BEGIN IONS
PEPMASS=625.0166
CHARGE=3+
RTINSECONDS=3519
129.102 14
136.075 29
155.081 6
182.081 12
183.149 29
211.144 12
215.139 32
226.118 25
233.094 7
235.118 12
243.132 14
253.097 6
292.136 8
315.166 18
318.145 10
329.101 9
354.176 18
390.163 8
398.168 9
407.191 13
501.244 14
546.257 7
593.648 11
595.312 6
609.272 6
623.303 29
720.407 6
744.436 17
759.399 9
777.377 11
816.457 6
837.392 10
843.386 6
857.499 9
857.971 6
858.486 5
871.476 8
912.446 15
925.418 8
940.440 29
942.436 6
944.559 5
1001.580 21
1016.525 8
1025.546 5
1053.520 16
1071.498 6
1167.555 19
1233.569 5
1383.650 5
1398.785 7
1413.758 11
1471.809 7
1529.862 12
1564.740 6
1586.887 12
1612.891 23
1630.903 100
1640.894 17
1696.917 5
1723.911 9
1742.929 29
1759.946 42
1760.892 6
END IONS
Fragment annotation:
ion	m/z
y6	744.436
y8 +SL	944.559
y9 +G	1001.580
y13	1529.862
y14 +T	1630.903
y15 +E	1759.946
b2 +LE	243.132
b9	1016.525
b12 +LQR	1413.758
b14 +LN	1640.894
b15²⁺ +T	871.476
y14-H2O	1612.891
y15-NH3	1742.929
b8-NH3	912.446
b15-H2O	1723.911
a2	215.139
int TM	233.094
Leading candidate: LETMRQLGSLQRLNTL 99%
Elemental formula: C79H141N25O25S
Monoisotopic mass: 1872.0251 Da
Precursor mass error: +1.5 ppm
Share of listed intensity explained: 41%
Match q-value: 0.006
Neutral mass: 1872.028 Da
Order not fixed by the main ion series: M4-L7, Q11-R12, L13-N14

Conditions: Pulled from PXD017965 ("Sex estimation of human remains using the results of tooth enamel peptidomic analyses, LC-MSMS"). Source species: Homo sapiens. Recorded for this sample: material: tooth enamel (archaeological remains). Note that the peptides were measured with no protease digestion. Recorded on Q Exactive.